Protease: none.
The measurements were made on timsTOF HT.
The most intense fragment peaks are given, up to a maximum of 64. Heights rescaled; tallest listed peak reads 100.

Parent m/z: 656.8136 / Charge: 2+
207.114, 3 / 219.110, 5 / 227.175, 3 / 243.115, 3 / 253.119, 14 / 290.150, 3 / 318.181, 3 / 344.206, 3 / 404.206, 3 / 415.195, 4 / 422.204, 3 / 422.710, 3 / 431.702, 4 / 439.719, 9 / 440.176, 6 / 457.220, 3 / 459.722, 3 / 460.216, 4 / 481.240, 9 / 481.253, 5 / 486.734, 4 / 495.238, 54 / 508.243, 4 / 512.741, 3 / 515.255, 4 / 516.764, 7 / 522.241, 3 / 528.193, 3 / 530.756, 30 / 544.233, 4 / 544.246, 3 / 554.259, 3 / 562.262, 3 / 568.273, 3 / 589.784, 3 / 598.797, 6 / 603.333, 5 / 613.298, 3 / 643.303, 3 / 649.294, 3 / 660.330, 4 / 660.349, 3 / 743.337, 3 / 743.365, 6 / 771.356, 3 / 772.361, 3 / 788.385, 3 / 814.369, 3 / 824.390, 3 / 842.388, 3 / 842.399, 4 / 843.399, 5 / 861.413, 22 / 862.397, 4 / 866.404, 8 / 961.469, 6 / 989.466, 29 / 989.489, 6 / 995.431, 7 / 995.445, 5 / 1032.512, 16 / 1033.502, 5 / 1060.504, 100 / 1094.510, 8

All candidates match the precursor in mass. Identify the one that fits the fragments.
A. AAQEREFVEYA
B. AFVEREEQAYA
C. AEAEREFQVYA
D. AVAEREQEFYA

B: AFVEREEQAYA. Compare the matched b and y ions: 4 for A, 12 for B, 3 for C and 4 for D.

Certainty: confident, 99%
Peaks accounted for: 253.119 (y(2) +YA) | 866.404 (y(7)) | 995.445 (y(8) +E) | 1094.510 (y(9) +V) | 219.110 (b(2) +AF) | 318.181 (b(3) +V) | 603.333 (b(5) +ER) | 861.413 (b(7) +EE) | 989.466 (b(8) +Q) | 495.238 (b(8)(2+)) | 1060.504 (b(9) +A) | 530.756 (b(9)(2+)) | 843.399 (b(7)-18) | 422.204 (b(7)-18(2+)) | 522.241 (b(9)-17(2+)) | 961.469 (a(8)) | 1032.512 (a(9)) | 415.195 (ERE internal) | 544.233 (EREE internal)